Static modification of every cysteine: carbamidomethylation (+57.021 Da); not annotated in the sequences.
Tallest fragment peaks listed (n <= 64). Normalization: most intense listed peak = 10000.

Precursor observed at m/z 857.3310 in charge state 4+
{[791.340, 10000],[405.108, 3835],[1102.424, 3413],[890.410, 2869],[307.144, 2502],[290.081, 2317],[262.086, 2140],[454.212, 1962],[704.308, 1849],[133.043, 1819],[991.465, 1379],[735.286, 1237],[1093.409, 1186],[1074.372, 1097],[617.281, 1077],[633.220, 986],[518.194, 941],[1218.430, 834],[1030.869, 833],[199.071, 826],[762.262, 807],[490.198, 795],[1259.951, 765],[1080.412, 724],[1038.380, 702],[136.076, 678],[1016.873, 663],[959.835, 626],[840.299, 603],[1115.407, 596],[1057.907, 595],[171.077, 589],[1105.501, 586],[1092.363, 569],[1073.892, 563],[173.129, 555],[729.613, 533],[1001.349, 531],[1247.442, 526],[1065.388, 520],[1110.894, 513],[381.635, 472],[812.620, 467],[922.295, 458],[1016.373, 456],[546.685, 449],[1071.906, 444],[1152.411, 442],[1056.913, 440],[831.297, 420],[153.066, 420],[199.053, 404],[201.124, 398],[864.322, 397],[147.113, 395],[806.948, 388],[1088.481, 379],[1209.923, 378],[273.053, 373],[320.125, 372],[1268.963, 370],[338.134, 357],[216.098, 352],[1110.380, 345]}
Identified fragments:
y1 +K: 147.11
y2 +C: 307.14
y3 +F: 454.21
y4 +Y: 617.28
y5 +S: 704.31
y6 +S: 791.34
y7 +V: 890.41
y8 +T: 991.47
y9 +N: 1105.50
y19^2: 1102.42
b2 +CE: 290.08
b3 +D: 405.11
b4 +I: 518.19
b5 +D: 633.22
b6 +E: 762.26
b7 +C: 922.30
b9 +ST: 1110.38
y9-17: 1088.48
y16-18^2: 959.84
y17-17^2: 1016.87
b9-18: 1092.36
a1: 133.04
a2: 262.09
a4: 490.20
TV-28 internal: 173.13
TV internal: 201.12
TN internal: 216.10
SSY-18 internal: 320.13
SSY internal: 338.13
Imm-Y: 136.08
Top candidate: CEDIDECSTIPGICEGGECTNTVSSYFCK plus a calcium ion in place of two protons (+37.947 Da), site not determined (fairly confident)
Protein match: Fibrillin-1 (FBN1, P35555) | Residues: 286-314

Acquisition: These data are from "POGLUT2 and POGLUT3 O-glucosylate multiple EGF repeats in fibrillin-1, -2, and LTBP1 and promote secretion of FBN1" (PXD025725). The biological source of the sample is Homo sapiens. Protein digestion was performed with trypsin. Fragmentation: HCD; instrument: Q Exactive.